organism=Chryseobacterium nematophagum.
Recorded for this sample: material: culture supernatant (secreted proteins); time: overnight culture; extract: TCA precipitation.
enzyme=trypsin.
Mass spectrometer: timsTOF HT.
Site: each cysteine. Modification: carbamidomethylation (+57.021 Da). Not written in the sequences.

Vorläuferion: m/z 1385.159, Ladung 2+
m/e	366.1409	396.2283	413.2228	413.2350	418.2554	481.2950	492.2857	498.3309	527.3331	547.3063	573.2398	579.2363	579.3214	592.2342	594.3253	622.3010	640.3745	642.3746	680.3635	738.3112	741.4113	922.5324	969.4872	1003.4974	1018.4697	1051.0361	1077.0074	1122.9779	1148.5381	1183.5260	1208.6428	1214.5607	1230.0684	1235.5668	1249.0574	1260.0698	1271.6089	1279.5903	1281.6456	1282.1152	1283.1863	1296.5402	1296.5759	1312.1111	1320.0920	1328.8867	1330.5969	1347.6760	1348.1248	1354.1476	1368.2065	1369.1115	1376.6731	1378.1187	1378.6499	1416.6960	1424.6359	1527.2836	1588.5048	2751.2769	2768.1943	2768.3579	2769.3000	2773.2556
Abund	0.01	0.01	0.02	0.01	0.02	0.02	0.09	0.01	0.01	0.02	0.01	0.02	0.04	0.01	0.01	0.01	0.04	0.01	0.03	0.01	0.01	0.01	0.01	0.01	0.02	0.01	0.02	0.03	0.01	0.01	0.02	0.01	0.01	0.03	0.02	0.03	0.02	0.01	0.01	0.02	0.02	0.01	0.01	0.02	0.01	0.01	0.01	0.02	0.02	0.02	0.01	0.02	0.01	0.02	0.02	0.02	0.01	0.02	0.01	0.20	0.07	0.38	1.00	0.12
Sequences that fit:
#1 DLALINESFINDQNNGTDDTSPTFK [fairly confident]
Mods: none | Chemical formula: C118H181N31O46 | Matched intensity: 45% | Observed mass: 2768.303 Da | Residues the ladder does not order: D1-A3, I5-N6, E7-F9, I10-D12, N14-D19, P22-K25
Peak identities: 413.2350: b4; 492.2857: y4; 579.3214: y5; 640.3745: b6; 680.3635: y6; 1003.4974: b9; 1235.5668: y22²⁺; 1296.5759: y12; 1424.6359: y13; 2769.3000: prec